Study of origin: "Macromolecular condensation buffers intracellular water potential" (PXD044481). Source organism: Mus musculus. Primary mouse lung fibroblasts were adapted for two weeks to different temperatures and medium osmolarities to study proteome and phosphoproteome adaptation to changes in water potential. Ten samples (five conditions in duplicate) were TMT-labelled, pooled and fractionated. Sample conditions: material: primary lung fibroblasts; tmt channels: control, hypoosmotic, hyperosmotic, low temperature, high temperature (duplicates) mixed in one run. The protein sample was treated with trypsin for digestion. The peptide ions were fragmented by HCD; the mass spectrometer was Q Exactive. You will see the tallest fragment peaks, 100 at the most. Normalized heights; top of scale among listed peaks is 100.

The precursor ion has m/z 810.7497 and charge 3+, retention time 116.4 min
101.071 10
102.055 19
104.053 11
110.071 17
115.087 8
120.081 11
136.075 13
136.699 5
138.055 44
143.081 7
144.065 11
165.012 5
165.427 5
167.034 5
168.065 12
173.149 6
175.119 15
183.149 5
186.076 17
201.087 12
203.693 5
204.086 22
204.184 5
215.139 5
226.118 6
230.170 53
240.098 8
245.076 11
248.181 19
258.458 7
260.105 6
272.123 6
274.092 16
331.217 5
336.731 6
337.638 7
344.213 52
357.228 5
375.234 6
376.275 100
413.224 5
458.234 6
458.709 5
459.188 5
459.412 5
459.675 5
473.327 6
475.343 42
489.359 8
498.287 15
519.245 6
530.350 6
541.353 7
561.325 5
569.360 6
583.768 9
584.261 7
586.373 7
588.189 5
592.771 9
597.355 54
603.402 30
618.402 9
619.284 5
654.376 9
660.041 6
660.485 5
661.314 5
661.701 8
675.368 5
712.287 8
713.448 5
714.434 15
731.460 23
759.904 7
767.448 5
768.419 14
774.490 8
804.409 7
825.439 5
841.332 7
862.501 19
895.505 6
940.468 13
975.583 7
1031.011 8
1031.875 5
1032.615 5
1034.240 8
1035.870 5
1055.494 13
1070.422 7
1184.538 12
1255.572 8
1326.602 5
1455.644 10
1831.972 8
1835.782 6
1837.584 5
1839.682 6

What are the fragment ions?
- y1 +K[+229.1629], 376.275
- y2 +V, 475.343
- y3 +Q, 603.402
- y4 +Q, 731.460
- y5 +M, 862.501
- y6 +L, 975.583
- b1 +[+229.1629]-N, 344.213
- b3 +PG, 498.287
- b4 +V, 597.355
- b5 +G, 654.376
- b6 +N, 768.419
- b7 +G, 825.439
- b8 +D, 940.468
- b9 +D, 1055.494
- b10 +E, 1184.538
- b11 +A, 1255.572
- b12 +A, 1326.602
- b13 +E, 1455.644
- y3-NH3, 586.373
- y4-H2O, 713.448
- y4-NH3, 714.434
- a4, 569.360
- AA-CO internal, 115.087
- AA internal, 143.081
- EA internal, 201.087
- DE internal, 245.076
- MQ internal, 260.105
- EAA internal, 272.123
- Q immonium, 101.071
- E immonium, 102.055
- M immonium, 104.053
- intact tag, 230.170

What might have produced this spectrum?
  [+229.1629]-NPGVGNGDDEAAELMQQVK[+229.1629] | 99%

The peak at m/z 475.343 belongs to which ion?
The peak at m/z 475.343 is assigned to y2, which represents the last 2 residues (VK), charge 1+.

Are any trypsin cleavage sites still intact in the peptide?
Missed sites: 0.

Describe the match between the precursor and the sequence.
m/z (calc) = 810.7494; error = +0.4 ppm.

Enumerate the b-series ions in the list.
b1, b3, b4, b5, b6, b7, b8, b9, b10, b11, b12 and b13.